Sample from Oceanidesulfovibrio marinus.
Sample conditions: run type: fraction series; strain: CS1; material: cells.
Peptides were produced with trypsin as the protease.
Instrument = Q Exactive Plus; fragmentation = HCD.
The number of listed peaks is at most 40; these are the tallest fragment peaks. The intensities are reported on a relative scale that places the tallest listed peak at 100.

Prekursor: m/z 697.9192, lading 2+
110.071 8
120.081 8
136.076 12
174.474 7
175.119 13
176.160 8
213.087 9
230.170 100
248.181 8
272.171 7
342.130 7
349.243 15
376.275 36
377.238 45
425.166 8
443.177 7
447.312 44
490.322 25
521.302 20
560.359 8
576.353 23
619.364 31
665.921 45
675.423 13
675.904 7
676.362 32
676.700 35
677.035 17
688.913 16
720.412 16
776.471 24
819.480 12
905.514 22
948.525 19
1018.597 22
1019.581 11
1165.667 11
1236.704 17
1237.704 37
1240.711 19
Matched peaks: 376.275 = y1+ +K[TMT6plex] | 447.312 = y2+ +A | 576.353 = y3+ +E | 675.423 = y4+ +V | 776.471 = y5+ +T | 905.514 = y6+ +E | 1018.597 = y7+ +L | 377.238 = b1+ +[TMT6plex]-F | 490.322 = b2+ +L | 619.364 = b3+ +E | 720.412 = b4+ +T | 819.480 = b5+ +V | 948.525 = b6+ +E | 349.243 = a1+ | 688.913 = prec-H2O++ | 120.081 = Imm-F | 230.170 = cleaved tag
Proposed sequence: [TMT6plex]-FLETVEAK[TMT6plex] [confident]
Elemental formula: C59[13C]8H109N11[15N]2O18 | Precursor error: +1.1 ppm | Share of listed intensity explained: 57% | Cleavages seen: 7 of 7 | Source protein: Alpha-1,4 glucan phosphorylase (DQK91_00720, A0A6P1ZKK9)